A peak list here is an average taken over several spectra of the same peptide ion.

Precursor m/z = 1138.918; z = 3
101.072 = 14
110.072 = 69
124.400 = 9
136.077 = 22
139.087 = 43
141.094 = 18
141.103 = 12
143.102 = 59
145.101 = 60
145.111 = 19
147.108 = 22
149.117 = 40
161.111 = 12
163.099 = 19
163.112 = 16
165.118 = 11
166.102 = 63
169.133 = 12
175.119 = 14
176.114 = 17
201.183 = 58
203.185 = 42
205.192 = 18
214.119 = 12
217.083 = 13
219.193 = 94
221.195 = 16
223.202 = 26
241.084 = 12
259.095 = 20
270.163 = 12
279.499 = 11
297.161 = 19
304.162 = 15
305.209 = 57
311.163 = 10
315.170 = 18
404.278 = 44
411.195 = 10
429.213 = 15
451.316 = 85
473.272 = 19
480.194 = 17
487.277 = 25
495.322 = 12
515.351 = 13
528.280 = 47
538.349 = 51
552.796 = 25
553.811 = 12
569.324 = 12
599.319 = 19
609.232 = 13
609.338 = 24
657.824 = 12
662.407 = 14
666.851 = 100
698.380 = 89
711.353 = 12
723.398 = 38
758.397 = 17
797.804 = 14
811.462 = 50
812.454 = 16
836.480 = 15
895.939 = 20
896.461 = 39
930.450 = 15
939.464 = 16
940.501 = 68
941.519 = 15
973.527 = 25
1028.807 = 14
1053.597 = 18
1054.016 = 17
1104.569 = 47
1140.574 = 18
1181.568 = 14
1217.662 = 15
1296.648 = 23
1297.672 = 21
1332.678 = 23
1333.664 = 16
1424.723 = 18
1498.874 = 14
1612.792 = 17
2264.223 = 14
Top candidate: (+304.21)-PLFSSHMIDLSEESLQENIEIC(+57.02)SK(+304.21) [confident]
Modified residues: an iTRAQ 8-plex tag on the N-terminus, carbamidomethylation on C22 and an iTRAQ 8-plex tag on K24 | Formula: C134[13C]14H240N36[15N]2O49S2 | Calculated monoisotopic mass: 3413.7308 Da | Explained intensity: 47% | Cleavages seen: 19 of 23 | Taxon: Escherichia coli
Labelled peaks:
mz,ion
101.072,imm(Q)
110.072,imm(H)
217.083,int(SE)
241.084,int(EE-H2O)
259.095,int(EE)
305.209,cleaved tag
451.316,y1
487.277,b6++
515.351,b2
538.349,y2
552.796,b7++
609.338,b8++
657.824,b9-H2O++
662.407,b3
666.851,b9++
698.380,y3
723.398,b10++
811.462,y4
812.454,y4 iso1
836.480,b5
895.939,b13++
930.450,b14-H2O++
939.464,b14++
940.501,y5
941.519,y5 iso1
973.527,b6
1053.597,y6
1104.569,b7
1181.568,b18++
1217.662,b8
1296.648,y8
1297.672,y8 iso1
1332.678,b9
1333.664,y20++
1424.723,y9

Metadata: The analysed material came from Escherichia coli. How were the ions fragmented? By HCD.